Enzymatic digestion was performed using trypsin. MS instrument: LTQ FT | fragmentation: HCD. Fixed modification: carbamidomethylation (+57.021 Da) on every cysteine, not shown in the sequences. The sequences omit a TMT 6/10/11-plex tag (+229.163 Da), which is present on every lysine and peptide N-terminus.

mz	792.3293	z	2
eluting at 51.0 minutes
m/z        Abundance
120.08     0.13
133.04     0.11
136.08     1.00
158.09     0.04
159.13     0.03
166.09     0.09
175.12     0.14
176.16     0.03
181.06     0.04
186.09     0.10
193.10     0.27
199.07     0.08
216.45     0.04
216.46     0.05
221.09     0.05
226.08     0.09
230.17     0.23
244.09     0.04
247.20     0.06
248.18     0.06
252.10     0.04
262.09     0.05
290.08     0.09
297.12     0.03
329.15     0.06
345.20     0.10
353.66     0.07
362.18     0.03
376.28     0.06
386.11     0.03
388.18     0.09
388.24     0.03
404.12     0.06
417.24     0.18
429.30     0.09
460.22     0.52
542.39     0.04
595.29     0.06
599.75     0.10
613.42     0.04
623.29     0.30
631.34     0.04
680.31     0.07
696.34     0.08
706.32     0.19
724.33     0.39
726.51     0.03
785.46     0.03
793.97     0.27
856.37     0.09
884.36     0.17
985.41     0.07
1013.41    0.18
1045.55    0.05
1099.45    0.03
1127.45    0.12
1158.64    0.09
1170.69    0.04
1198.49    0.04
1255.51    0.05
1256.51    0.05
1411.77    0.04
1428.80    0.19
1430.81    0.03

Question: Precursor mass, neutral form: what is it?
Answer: 1582.644 Da, i.e. (m/z − 1.00728) × 2.

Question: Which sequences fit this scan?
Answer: DDYTCENAGYF
Posterior probability: 99%

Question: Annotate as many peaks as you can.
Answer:
166.09 → y1+
329.15 → y2+
345.20 → b1+
460.22 → b2+
623.29 → b3+
724.33 → b4+
884.36 → b5+
1013.41 → b6+
1127.45 → b7+
1198.49 → b8+
1255.51 → b9+
706.32 → b4-H2O+
595.29 → a3+
696.34 → a4+
856.37 → a5+
985.41 → a6+
1099.45 → a7+
158.09 → internal NA-CO
186.09 → internal NA
193.10 → internal GY-CO
221.09 → internal GY
226.08 → internal EN-H2O
244.09 → internal EN
262.09 → internal TC
290.08 → internal CE
386.11 → internal CEN-H2O
404.12 → internal CEN
120.08 → Imm-F
133.04 → Imm-C(cam)
136.08 → Imm-Y
230.17 → tag ion
1256.51 → b9+ M+1